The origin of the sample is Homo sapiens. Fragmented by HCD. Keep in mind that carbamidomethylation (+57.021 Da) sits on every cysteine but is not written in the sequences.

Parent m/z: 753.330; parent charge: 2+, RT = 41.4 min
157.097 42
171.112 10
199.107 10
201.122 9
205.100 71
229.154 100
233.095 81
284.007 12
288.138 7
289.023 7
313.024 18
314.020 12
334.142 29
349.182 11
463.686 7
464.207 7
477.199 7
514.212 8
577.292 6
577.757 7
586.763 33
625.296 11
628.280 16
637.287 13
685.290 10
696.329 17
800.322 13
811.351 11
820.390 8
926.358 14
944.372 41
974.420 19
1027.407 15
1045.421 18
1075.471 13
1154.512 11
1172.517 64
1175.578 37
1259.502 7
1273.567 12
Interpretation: TMTPTYDAHDGSPL
Confidence in the match: almost certain
Modified residues: none
Share of listed intensity explained: 65%
Precursor neutral mass: 1504.645 Da
Order not fixed by the main ion series: T1-M2, H9-S12, P13-L14
Fragment matches:
  171.112 internal-TP-CO
  199.107 internal-TP
  205.100 a2
  229.154 y2
  233.095 b2
  334.142 b3
  477.199 internal-PTYD
  577.757 y11-H2O 2+
  586.763 y11 2+
  625.296 y6
  628.280 y12-H2O 2+
  637.287 y12 2+
  685.290 internal-PTYDAH
  696.329 y7
  811.351 y8
  974.420 y9
  1075.471 y10
  1154.512 y11-H2O
  1172.517 y11
  1259.502 b12-H2O
  1273.567 y12